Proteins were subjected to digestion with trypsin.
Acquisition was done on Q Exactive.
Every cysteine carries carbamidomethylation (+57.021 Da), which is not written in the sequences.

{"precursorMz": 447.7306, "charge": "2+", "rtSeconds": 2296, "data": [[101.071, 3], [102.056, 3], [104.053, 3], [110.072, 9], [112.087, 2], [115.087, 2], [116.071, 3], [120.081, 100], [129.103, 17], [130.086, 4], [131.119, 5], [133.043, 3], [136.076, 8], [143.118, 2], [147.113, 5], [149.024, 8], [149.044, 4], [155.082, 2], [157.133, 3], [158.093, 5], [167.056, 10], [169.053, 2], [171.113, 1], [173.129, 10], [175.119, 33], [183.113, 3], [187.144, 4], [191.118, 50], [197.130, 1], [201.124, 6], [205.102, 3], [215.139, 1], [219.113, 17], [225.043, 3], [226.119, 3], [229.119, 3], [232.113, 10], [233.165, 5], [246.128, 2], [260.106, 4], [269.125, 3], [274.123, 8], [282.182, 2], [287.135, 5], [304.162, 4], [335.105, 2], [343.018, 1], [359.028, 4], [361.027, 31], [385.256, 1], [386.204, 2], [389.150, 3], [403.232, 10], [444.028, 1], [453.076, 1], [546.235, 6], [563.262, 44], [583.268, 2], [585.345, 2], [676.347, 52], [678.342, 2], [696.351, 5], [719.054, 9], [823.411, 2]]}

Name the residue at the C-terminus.
It is arginine (R).

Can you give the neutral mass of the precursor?
893.447 Da. Working: subtract the proton mass 1.00728 from the m/z, then multiply by 2.

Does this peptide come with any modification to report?
Negative.

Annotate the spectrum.
y1+ +R (175.119); y2+ +E (304.162); y3+ +V (403.232); y4+ +C (563.262); y5+ +L (676.347); y6+ +F (823.411); b2+ +AF (219.113); y1-NH3+ (158.093); y2-NH3+ (287.135); y3-NH3+ (386.204); y4-NH3+ (546.235); a2+ (191.118); internal VE-CO (201.124); internal VE (229.119); internal CV-CO (232.113); internal LC-CO (246.128); internal CV (260.106); internal LC (274.123); internal CVE (389.150); immonium E (102.056); immonium R-NH3 (112.087); immonium F (120.081); immonium C(cam) (133.043)

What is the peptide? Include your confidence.
AFLCVER
Confidence: 0.99
Lower-ranked matches: -

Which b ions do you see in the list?
b2.

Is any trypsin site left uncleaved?
The peptide contains none.